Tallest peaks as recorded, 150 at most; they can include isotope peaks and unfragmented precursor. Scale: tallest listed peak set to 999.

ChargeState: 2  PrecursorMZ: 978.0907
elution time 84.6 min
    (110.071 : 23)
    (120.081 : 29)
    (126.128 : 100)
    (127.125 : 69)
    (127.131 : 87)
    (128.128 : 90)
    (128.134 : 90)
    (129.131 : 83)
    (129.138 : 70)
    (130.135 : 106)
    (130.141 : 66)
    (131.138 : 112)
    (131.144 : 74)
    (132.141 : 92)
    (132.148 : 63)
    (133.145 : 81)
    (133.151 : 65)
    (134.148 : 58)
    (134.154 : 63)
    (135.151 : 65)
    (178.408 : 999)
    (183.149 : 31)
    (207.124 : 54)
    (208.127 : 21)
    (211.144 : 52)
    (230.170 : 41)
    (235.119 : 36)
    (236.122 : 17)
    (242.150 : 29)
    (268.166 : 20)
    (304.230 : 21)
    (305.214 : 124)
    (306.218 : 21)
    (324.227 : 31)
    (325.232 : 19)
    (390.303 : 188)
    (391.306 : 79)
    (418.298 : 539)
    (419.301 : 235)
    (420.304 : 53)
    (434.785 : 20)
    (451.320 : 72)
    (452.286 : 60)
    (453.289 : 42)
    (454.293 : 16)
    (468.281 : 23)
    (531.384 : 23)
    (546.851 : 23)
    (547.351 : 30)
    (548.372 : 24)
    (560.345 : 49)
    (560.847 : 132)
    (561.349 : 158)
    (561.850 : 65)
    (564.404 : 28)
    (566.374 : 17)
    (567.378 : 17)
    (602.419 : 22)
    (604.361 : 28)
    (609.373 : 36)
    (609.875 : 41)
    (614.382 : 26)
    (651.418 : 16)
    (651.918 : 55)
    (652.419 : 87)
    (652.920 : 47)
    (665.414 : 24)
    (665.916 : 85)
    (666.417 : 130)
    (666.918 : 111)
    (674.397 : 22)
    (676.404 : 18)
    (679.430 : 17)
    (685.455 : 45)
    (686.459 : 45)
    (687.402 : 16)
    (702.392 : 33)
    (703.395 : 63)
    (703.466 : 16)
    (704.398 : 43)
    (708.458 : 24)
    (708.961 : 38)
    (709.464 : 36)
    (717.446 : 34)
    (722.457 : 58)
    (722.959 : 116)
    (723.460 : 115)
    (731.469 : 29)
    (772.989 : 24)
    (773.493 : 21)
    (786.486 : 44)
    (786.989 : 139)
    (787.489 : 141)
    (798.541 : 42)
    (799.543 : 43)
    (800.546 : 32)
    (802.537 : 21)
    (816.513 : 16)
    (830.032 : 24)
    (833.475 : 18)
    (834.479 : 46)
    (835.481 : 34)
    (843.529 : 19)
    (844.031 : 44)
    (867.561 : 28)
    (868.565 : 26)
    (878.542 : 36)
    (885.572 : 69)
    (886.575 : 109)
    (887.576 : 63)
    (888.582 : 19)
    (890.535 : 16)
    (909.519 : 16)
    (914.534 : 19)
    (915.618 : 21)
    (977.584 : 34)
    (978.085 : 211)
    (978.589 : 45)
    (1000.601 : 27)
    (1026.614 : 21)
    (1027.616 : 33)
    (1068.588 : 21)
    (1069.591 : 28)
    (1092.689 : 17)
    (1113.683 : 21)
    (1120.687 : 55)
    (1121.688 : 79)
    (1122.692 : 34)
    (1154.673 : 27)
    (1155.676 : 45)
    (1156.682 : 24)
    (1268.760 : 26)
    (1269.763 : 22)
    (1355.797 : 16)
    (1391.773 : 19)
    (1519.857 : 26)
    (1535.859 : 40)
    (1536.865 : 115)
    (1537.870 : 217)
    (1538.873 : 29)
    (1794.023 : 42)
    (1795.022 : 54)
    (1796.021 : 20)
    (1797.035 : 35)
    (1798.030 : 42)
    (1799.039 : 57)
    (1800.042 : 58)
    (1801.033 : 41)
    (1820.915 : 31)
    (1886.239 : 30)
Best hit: [+304.2071]-IIATVLMTEDIK[+304.2071]
Confidence: 99%
Modifications: a TMTpro tag on the N-terminus and a TMTpro tag on K12; Calculated mass: 1954.1670 Da; Backbone bonds with an ion: 10 of 11; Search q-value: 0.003; Source protein: Eukaryotic translation initiation factor 4 gamma 1 (EIF4G1, Q04637); Position in protein: 715-726; Precursor neutral mass: 1954.167 Da; Order taken from the database: T8-E9
Fragment ions: 126.128 tag reporter; 127.125 tag reporter; 127.131 tag reporter; 128.128 tag reporter; 128.134 tag reporter; 129.131 tag reporter; 129.138 tag reporter; 130.135 tag reporter; 130.141 tag reporter; 131.138 tag reporter; 131.144 tag reporter; 132.141 tag reporter; 132.148 tag reporter; 133.145 tag reporter; 133.151 tag reporter; 134.148 tag reporter; 134.154 tag reporter; 135.151 tag reporter; 305.214 whole tag; 306.218 whole tag iso1; 390.303 a1; 391.306 a1 iso1; 418.298 b1; 419.301 b1 iso1; 420.304 b1 iso2; 451.320 y1; 531.384 b2; 564.404 y2; 602.419 b3; 679.430 y3; 685.455 b4-H2O; 703.466 b4; 802.537 b5; 909.519 y5; 915.618 b6; 978.085 prec 2+; 978.589 prec 2+ iso1; 1391.773 b10; 1519.857 y11-H2O; 1537.870 y11; 1538.873 y11 iso1

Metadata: This sample is of Homo sapiens origin. Experimental condition: strain: HCT116; material: cell lysate; extract: soluble fraction after 48-58 °C heat gradient; multiplexed treatments: water control, O-acetyl-ADP-ribose, ADP-ribose, nicotinamide, NAD, AMP (1 mM each). Protease: trypsin. The measurements used Orbitrap Fusion Lumos as the mass spectrometer and HCD for fragmentation.